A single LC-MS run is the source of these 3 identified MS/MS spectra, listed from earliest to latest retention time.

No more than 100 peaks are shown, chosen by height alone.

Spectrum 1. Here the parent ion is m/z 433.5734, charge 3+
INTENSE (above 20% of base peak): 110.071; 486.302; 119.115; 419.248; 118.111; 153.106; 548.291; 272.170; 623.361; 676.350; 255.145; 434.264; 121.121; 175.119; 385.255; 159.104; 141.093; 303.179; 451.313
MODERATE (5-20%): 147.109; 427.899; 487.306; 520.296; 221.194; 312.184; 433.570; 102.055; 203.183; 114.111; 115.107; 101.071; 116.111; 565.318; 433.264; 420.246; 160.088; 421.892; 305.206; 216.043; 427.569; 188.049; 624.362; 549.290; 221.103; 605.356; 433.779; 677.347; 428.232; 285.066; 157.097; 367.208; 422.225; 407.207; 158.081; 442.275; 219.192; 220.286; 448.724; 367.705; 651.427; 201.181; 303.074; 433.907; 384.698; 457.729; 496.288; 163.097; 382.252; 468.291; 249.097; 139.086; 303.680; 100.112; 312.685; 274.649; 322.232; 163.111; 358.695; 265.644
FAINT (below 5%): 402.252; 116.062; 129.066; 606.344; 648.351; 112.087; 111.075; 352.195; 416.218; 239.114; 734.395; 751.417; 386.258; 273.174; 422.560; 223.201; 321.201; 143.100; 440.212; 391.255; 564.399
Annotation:
175.12	y1 +R
272.17	y2 +P
385.26	y3 +L
486.30	y4 +T
623.36	y5 +H
312.18	y5++
751.42	y6 +Q
419.25	b1 +[iTRAQ8plex]-N
548.29	b2 +E
676.35	b3 +Q
407.21	b4++ +H
457.73	b5++ +T
255.15	y2-NH3
468.29	y4-H2O
605.36	y5-H2O
606.34	y5-NH3
303.18	y5-H2O++
734.40	y6-NH3
367.21	y6-H2O++
367.71	y6-NH3++
448.72	b5-H2O++
391.26	a1
520.30	a2
648.35	a3
427.57	prec-H2O+++
427.90	prec-NH3+++
433.57	prec+++
221.10	HT-H2O internal
239.11	HT internal
352.20	HTL internal
101.07	immonium Q
102.06	immonium E
110.07	immonium H
112.09	immonium R-NH3
114.11	reporter
115.11	reporter
116.11	reporter
118.11	reporter
119.12	reporter
121.12	reporter
111.08	immonium H 13C
273.17	y2 13C
303.68	y5-H2O++ 13C
312.69	y5++ 13C
386.26	y3 13C
428.23	prec-NH3+++ 13C
433.91	prec+++ 13C
487.31	y4 13C
549.29	b2 13C
624.36	y5 13C
Peptide call: [iTRAQ8plex]-NEQHTLPR 99%
From protein: Peritrophin-44-like protein (C7M84_008577, A0A3R7P1R8); Protein positions: 73-80; Neutral mass: 1297.698 Da; Order not fixed by the main ion series: none

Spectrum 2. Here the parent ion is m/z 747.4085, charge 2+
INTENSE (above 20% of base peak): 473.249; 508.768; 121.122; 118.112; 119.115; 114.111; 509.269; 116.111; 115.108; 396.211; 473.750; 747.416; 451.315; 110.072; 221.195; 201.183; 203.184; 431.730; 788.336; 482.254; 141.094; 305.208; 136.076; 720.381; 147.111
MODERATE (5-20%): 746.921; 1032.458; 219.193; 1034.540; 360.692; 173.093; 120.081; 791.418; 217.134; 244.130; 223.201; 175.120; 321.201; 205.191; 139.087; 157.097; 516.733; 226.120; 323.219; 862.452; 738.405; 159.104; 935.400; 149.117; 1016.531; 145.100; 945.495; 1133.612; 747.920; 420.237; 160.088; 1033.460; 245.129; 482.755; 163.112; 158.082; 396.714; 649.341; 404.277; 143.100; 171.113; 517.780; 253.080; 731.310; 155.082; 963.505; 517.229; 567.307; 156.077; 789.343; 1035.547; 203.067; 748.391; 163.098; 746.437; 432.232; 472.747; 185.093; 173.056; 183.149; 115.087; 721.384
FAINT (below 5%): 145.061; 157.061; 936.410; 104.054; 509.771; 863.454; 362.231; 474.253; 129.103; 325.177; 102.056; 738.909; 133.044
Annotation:
362.23	b1 +[iTRAQ8plex]-G
649.34	b4 +SEA
720.38	b5 +A
791.42	b6 +A
862.45	b7 +A
963.51	b8 +T
1034.54	b9 +A
1133.61	b10 +V
102.06	y1-H2O
173.09	y2-H2O
244.13	y3-H2O
945.50	b8-H2O
1016.53	b9-H2O
738.41	prec-H2O++
114.11	reporter
115.11	reporter
116.11	reporter
118.11	reporter
119.12	reporter
121.12	reporter
721.38	b5 13C
738.91	prec-H2O++ 13C
863.45	b7 13C
1035.55	b9 13C
Peptide call: [iTRAQ8plex]-GSEAAAATAVVAAT 90%
From protein: Serpin 3 (A0A0A0U6U7); Protein positions: 360-373; Neutral mass: 1492.802 Da; Order not fixed by the main ion series: S2-A4, V11-T14

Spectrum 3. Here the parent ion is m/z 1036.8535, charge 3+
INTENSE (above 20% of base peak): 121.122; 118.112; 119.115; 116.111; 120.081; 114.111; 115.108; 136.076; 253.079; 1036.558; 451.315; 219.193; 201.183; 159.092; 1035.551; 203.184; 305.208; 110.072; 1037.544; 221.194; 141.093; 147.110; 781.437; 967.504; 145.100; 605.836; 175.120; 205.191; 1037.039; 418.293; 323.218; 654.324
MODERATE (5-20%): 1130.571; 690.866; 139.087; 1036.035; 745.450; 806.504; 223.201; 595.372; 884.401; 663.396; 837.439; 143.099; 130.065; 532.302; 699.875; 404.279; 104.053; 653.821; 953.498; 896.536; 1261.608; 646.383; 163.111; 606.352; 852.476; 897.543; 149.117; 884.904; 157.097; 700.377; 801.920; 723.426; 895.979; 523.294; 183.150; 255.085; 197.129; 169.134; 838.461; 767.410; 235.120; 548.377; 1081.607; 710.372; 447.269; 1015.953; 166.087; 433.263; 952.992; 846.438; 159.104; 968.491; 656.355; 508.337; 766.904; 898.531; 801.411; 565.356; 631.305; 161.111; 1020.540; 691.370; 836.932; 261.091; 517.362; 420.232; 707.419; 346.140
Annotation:
451.32	y1 +K[iTRAQ8plex]
508.34	y2 +G
595.37	y3 +S
781.44	y5 +GE
852.48	y6 +A
967.50	y7 +N[Deamidated]
1130.57	y8 +Y
1261.61	y9 +M
631.31	y9++
707.42	b4
806.50	b5 +V
1081.61	b8 +SST
104.05	immonium M
136.08	immonium Y
114.11	reporter
115.11	reporter
116.11	reporter
118.11	reporter
119.12	reporter
121.12	reporter
Peptide call: [iTRAQ8plex]-STITVSSTFTSMEAVMYN[Deamidated]AGESGK[iTRAQ8plex] via the M+1 peak 85%
From protein: Fibronectin type-III domain-containing protein (C7M84_009145, A0A3R7PHX2); Protein positions: 1825-1848; Neutral mass: 3107.539 Da (M+1 peak); Order not fixed by the main ion series: S1-T4, S6-T8, F9-V15, G20-E21

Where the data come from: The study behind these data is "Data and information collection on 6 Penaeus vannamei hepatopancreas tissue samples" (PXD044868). Organism of origin: Penaeus vannamei. The sample: material: hepatopancreas; treatment: white spot syndrome virus infection; time: 12 h post infection. Digest: trypsin. Measured on Q Exactive HF.